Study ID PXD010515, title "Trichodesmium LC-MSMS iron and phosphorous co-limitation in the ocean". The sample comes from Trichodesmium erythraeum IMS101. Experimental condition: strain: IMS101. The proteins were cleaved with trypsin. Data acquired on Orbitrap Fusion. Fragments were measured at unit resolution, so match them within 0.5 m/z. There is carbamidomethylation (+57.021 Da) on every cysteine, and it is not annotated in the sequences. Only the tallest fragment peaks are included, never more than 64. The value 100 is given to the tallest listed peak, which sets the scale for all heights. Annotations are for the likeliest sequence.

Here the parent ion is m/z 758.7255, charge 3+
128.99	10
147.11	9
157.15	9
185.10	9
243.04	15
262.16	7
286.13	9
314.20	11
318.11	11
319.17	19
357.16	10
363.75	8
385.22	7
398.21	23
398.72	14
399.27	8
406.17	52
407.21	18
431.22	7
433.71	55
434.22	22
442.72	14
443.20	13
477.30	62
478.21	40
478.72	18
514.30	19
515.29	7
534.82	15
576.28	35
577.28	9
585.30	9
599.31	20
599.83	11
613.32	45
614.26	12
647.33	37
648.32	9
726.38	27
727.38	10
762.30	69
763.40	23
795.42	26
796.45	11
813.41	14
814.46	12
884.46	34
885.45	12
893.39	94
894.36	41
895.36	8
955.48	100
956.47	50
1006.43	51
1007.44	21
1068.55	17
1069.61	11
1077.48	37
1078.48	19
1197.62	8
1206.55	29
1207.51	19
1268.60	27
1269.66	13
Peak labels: 128.99 = b2^2+ or y1-H2O, 147.11 = y1, 262.16 = y2, 319.17 = y3, 363.75 = b7^2+, 406.17 = y4, 442.72 = b9^2+, 443.20 = b4, 477.30 = y5, 478.72 = b10^2+, 514.30 = b5, 515.29 = b5 M+1, 534.82 = b11^2+, 576.28 = y6, 577.28 = y6 M+1, 585.30 = a6, 599.31 = b12^2+, 613.32 = b6, 614.26 = b6 M+1, 647.33 = y7, 648.32 = y7 M+1, 726.38 = b7, 727.38 = b7 M+1, 762.30 = y8, 763.40 = y8 M+1, 795.42 = b8-H2O, 813.41 = b8, 884.46 = b9, 885.45 = b9 M+1, 893.39 = y9, 894.36 = y9 M+1, 955.48 = b10, 956.47 = b10 M+1, 1006.43 = y10, 1007.44 = y10 M+1, 1068.55 = b11, 1069.61 = b11 M+1, 1077.48 = y11, 1078.48 = y11 M+1, 1197.62 = b12, 1206.55 = y12, 1207.51 = y12 M+1, 1268.60 = b13, 1269.66 = b13 M+1
Putative IDs:
- KQADAVLSAALEAIMDAVASGDK (99%)
Formula: C96H164N26O35S
Mass error: -1.2 ppm
Bond coverage: 19 of 22
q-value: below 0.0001
Protein's organism: Trichodesmium erythraeum
Neutral mass: 2273.155 Da
Stretches of unproven order: K1-D4